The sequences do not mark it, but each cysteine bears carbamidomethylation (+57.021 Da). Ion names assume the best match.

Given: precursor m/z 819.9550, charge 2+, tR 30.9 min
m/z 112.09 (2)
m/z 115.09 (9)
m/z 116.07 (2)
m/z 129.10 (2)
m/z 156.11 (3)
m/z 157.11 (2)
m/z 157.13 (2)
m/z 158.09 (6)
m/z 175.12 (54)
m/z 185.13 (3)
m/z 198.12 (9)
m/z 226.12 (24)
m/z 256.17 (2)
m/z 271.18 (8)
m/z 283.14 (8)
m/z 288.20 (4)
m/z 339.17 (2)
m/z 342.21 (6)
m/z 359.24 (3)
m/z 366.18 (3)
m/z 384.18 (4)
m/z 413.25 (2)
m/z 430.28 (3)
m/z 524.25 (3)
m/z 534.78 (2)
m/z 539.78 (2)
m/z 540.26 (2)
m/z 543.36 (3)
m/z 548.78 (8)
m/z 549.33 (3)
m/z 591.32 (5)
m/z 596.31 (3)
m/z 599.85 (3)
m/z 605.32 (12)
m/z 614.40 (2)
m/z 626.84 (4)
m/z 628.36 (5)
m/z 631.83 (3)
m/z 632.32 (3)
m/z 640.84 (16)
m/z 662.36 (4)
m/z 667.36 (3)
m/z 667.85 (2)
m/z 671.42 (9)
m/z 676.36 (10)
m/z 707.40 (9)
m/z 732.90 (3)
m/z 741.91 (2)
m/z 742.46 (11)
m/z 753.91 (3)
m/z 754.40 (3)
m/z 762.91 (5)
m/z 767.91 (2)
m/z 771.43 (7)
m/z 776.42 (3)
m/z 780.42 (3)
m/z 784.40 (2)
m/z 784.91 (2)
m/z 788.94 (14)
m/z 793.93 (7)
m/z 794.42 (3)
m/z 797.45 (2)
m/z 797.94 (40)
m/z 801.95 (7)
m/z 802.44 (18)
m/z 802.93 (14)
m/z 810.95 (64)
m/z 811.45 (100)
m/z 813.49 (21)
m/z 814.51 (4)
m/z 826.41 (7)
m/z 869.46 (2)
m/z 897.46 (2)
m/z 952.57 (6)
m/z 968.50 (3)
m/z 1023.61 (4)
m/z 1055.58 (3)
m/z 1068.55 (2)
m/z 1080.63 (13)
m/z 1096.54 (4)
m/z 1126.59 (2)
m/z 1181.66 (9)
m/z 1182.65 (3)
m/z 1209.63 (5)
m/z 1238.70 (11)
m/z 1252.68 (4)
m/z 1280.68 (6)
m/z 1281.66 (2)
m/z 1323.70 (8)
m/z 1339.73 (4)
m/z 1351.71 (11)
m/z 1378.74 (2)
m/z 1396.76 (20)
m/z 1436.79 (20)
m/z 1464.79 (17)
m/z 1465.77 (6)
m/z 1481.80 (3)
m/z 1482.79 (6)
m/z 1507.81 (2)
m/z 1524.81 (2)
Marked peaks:
* 175.12 = y1
* 288.20 = y2
* 359.24 = y3
* 430.28 = y4
* 543.36 = y5
* 614.40 = y6
* 671.42 = y7
* 742.46 = y8
* 813.49 = y9
* 549.33 = y12²⁺
* 599.85 = y13²⁺
* 628.36 = y14²⁺
* 707.40 = y16²⁺
* 771.43 = y17²⁺
* 226.12 = b2
* 283.14 = b3
* 384.18 = b4
* 826.41 = b9
* 897.46 = b10
* 968.50 = b11
* 1096.54 = b13
* 548.78 = b13²⁺
* 1209.63 = b14
* 605.32 = b14²⁺
* 1280.68 = b15
* 640.84 = b15²⁺
* 1351.71 = b16
* 676.36 = b16²⁺
* 1464.79 = b17
* 732.90 = b17²⁺
* 157.11 = y1-H2O
* 158.09 = y1-NH3
* 271.18 = y2-NH3
* 342.21 = y3-NH3
* 413.25 = y4-NH3
* 952.57 = y10-NH3
* 1023.61 = y11-NH3
* 1080.63 = y12-NH3
* 1181.66 = y13-NH3
* 1238.70 = y14-NH3
* 1339.73 = y15-NH3
* 1396.76 = y16-NH3
* 1524.81 = y17-NH3
* 762.91 = y17-NH3²⁺
* 366.18 = b4-H2O
* 524.25 = b6-H2O
* 539.78 = b13-H2O²⁺
* 540.26 = b13-NH3²⁺
* 596.31 = b14-H2O²⁺
* 631.83 = b15-H2O²⁺
* 632.32 = b15-NH3²⁺
* 667.36 = b16-H2O²⁺
* 667.85 = b16-NH3²⁺
* 198.12 = a2
* 869.46 = a10
* 1068.55 = a13
* 1252.68 = a15
* 1436.79 = a17
* 810.95 = precursor-H2O²⁺
* 811.45 = precursor-NH3²⁺
* 157.13 = int(AL-CO)
* 185.13 = int(AL)
* 256.17 = int(ALA)
* 112.09 = imm R-NH3
Top hit: PQGTGTGARAAGALAALR (confidence 99%)
Modifications: none
Elemental formula: C68H119N25O22
Theoretical neutral mass: 1637.8962 Da
Precursor error: -0.4 ppm
Matched intensity: 76%
Backbone bonds with an ion: 15 of 17
Observed mass: 1637.895 Da

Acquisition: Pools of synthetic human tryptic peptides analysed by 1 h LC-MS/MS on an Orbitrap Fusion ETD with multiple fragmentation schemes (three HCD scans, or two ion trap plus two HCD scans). Sample conditions: run type: standard. Fragmentation method: HCD. The sample consists of synthetic peptides.